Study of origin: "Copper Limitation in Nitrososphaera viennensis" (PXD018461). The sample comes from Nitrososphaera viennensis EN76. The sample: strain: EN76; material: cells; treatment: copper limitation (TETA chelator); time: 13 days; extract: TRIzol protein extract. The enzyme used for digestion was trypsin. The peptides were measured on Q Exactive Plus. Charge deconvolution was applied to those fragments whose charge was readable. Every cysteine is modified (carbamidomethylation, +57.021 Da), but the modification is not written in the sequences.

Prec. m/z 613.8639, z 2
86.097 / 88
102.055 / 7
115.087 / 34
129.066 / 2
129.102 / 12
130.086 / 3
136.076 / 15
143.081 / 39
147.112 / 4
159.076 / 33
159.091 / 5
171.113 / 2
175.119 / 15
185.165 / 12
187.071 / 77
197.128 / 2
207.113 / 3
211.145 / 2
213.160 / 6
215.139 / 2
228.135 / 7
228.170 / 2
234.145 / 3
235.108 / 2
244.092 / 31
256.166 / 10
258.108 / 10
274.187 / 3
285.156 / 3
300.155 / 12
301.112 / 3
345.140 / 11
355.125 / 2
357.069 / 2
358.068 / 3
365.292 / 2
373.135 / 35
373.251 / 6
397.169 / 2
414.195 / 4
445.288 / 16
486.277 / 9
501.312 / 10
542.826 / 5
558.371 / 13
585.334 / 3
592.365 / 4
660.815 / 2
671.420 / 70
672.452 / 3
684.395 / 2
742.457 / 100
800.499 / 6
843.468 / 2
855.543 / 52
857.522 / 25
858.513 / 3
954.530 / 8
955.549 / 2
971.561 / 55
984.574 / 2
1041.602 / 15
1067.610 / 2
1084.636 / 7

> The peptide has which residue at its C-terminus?
Lysine, K.

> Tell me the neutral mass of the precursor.
From (m/z − 1.00728) × 2 we get 1225.713 Da.

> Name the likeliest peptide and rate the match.
1. (+43.01)-VINGELLAARK (fairly high)

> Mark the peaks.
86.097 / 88 L/I immonium
102.055 / 7 E immonium
115.087 / 34 a1
129.066 / 2 ?
129.102 / 12 y1-H2O
130.086 / 3 y1-NH3
136.076 / 15 ?
143.081 / 39 b1
147.112 / 4 y1
159.076 / 33 ?
159.091 / 5 ?
171.113 / 2 ?
175.119 / 15 ?
185.165 / 12 ?
187.071 / 77 ?
197.128 / 2 ?
207.113 / 3 ?
211.145 / 2 ?
213.160 / 6 ?
215.139 / 2 ?
228.135 / 7 ?
228.170 / 2 a2
234.145 / 3 ?
235.108 / 2 ?
244.092 / 31 ?
256.166 / 10 b2
258.108 / 10 ?
274.187 / 3 ?
285.156 / 3 internal ING
300.155 / 12 internal GEL
301.112 / 3 internal NGE
345.140 / 11 ?
355.125 / 2 ?
357.069 / 2 ?
358.068 / 3 ?
365.292 / 2 ?
373.135 / 35 ?
373.251 / 6 ?
397.169 / 2 ?
414.195 / 4 internal INGE
445.288 / 16 y4
486.277 / 9 ?
501.312 / 10 ?
542.826 / 5 y10++
558.371 / 13 y5
585.334 / 3 ?
592.365 / 4 ?
660.815 / 2 ?
671.420 / 70 ?
672.452 / 3 ?
684.395 / 2 ?
742.457 / 100 ?
800.499 / 6 y7
843.468 / 2 ?
855.543 / 52 ?
857.522 / 25 y8
858.513 / 3 ?
954.530 / 8 y9-NH3
955.549 / 2 ?
971.561 / 55 y9
984.574 / 2 ?
1041.602 / 15 ?
1067.610 / 2 y10-NH3
1084.636 / 7 y10

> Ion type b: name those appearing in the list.
b1 and b2.